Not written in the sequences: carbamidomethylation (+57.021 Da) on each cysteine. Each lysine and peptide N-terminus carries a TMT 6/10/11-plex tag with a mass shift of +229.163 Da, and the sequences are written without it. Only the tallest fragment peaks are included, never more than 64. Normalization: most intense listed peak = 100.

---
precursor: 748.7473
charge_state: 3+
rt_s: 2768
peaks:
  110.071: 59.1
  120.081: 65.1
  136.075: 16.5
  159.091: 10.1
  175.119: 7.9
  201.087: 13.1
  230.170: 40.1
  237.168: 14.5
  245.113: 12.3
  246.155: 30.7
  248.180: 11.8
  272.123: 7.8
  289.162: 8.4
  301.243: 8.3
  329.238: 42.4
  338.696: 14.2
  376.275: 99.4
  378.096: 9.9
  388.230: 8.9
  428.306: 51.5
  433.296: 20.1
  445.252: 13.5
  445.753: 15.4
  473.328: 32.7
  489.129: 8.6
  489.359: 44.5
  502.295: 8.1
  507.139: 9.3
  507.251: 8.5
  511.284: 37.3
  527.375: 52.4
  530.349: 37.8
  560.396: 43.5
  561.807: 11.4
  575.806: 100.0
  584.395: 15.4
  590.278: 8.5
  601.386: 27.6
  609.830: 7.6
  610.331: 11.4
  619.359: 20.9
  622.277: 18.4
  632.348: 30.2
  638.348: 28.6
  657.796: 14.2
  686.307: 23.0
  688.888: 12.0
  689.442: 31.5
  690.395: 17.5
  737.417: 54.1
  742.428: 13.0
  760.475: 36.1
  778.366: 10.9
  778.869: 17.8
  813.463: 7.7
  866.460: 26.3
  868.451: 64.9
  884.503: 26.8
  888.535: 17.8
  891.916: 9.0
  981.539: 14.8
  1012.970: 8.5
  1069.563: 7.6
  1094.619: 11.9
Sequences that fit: {"NAVIDAAHEILPAPIEDAR": "firm, 99%"}
Calculated mass: 2243.2113 Da
Share of listed intensity explained: 33%
Bonds covered: 10 of 18
Neutral mass: 2243.220 Da
Peak annotations:
110.071 imm H
175.119 y1
230.170 whole tag
246.155 y2
511.284 b8++
575.806 b9++
632.348 b10++
688.888 b11++
737.417 b12++
742.428 b5
813.463 b6
868.451 y8
884.503 b7
981.539 y9
1094.619 y10

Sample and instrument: Sample organism: Oceanidesulfovibrio marinus. Enzyme used for proteolysis: trypsin. Spectra were recorded on Q Exactive Plus using HCD fragmentation.